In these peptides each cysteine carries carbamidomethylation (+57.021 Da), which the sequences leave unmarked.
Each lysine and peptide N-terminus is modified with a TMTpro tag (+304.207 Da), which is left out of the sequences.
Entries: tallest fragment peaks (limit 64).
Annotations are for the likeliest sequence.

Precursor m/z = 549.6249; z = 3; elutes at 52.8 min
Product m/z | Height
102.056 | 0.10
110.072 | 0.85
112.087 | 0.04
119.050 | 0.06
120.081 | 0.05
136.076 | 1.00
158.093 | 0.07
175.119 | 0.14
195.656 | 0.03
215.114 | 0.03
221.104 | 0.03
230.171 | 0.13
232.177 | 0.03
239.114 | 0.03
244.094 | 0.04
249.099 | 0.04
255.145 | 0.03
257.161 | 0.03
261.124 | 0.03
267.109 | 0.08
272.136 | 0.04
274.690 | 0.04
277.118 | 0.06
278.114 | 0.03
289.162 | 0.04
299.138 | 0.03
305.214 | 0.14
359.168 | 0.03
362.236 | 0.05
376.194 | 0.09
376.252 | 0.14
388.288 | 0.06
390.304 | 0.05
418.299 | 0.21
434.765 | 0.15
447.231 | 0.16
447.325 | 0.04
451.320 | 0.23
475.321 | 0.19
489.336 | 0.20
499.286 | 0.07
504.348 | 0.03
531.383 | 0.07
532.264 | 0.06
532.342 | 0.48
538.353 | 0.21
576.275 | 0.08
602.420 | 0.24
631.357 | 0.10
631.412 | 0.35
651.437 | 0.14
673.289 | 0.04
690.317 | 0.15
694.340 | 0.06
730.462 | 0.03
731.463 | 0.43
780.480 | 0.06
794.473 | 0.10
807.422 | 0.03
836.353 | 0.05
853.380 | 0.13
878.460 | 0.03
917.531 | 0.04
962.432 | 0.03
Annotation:
immonium E: 102.06
immonium R-NH3: 112.09
immonium Y: 136.08
y1-NH3: 158.09
y1: 175.12
y2-NH3: 215.11
int. NE: 244.09
y3-NH3: 272.14
int. YN: 278.11
y3: 289.16
cleaved tag: 305.21
y4-NH3: 359.17
y4: 376.19
a1: 390.30
b1: 418.30
y5: 447.23
a2: 504.35
b2: 532.34
y6: 576.28
b3: 631.41
y7-NH3: 673.29
y7: 690.32
b4: 794.47
y8-NH3: 836.35
y8: 853.38
Ranked matches: {"INVYYNEASGGR": 0.90}
PTMs: only the fixed ones
Chemical formula: C66[13C]7H112N18[15N]2O23
Monoisotopic mass: 1645.8385 Da
Mass error: +8.7 ppm
Explained intensity: 46%
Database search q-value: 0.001
Observed mass: 1645.853 Da

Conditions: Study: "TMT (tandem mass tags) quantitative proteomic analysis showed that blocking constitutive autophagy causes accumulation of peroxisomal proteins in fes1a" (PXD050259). The sample analysed here came from Arabidopsis thaliana. The sample: material: seedlings; medium: MS solid medium. Digestion protease: trypsin. Recorded with HCD fragmentation (instrument: Q Exactive HF).